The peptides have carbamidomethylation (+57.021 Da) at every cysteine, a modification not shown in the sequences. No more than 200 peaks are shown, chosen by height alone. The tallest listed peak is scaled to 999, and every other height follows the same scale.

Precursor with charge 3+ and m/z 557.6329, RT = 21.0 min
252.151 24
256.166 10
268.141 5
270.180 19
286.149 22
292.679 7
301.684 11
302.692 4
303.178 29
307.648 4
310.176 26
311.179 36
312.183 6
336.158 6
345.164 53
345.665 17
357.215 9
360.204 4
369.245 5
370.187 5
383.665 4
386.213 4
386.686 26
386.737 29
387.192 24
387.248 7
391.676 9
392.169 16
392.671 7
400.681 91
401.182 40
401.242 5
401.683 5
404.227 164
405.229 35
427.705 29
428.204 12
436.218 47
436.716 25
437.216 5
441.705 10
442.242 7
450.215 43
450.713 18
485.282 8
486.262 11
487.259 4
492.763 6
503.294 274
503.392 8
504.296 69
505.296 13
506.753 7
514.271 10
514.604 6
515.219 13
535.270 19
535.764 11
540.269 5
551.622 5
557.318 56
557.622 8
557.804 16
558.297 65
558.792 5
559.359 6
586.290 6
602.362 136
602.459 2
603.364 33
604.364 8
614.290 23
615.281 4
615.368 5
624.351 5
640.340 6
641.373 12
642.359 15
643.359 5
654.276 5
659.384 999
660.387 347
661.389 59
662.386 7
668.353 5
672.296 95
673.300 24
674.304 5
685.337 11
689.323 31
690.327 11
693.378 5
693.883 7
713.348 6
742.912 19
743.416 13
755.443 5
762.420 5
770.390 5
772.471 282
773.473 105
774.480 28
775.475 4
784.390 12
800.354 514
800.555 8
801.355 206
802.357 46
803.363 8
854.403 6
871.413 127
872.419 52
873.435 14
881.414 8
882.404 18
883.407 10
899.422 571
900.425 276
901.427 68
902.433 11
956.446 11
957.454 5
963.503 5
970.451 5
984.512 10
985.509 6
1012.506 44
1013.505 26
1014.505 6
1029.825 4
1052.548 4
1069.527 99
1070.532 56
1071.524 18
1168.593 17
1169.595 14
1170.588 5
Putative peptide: DAVRDDQVIGVVTQR (very high)
Calculated mass: 1669.8747 Da; Measured neutral mass: 1669.877 Da; Residues the ladder does not order: D1-A2, Q14-R15
Annotated peaks: 252.151: y4^2, 256.166: internal GVV, 270.180: internal VIG, 286.149: y2-NH3, 292.679: y5-H2O^2, 301.684: y5^2, 303.178: y2, 357.215: internal GVVT, 386.213: y3-H2O, 386.737: y7^2, 391.676: b7-H2O^2, 392.169: b7-NH3^2, 392.671: b7-NH3^2+i, 400.681: b7^2, 401.182: b7^2+i, 401.683: b7^2+2i, 404.227: y3, 405.229: y3+i, 441.705: b8-NH3^2, 442.242: b4, 450.215: b8^2, 450.713: b8^2+i, 485.282: y4-H2O, 486.262: y4-NH3, 503.294: y4, 504.296: y4+i, 505.296: y4+2i, 506.753: b9^2, 515.219: internal RDDQ, 535.270: b10^2, 602.362: y5, 603.364: y5+i, 604.364: y5+2i, 641.373: y6-H2O, 642.359: y6-NH3, 643.359: y6-NH3+i, 659.384: y6, 660.387: y6+i, 661.389: y6+2i, 662.386: y6+3i, 672.296: b6, 673.300: b6+i, 674.304: b6+2i, 693.378: y12^2, 693.883: y12^2+i, 742.912: y13^2, 743.416: y13^2+i, 755.443: y7-NH3, 772.471: y7, 773.473: y7+i, 774.480: y7+2i, 800.354: b7, 801.355: b7+i, 802.357: b7+2i, 803.363: b7+3i, 881.414: b8-H2O, 882.404: b8-NH3, 883.407: b8-NH3+i, 899.422: b8, 900.425: b8+i, 901.427: b8+2i, 902.433: b8+3i, 984.512: a9, 985.509: a9+i, 1012.506: b9, 1013.505: b9+i, 1014.505: b9+2i, 1069.527: b10, 1070.532: b10+i, 1168.593: b11, 1169.595: b11+i, 1170.588: b11+2i

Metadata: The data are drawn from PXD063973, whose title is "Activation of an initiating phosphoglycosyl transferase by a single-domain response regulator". In terms of species, the sample is from Myxococcus xanthus DK 1622. Conditions of this sample: strain: DK1622 background; material: cells. Proteins were digested with trypsin. Measured on Orbitrap Exploris 480 (HCD).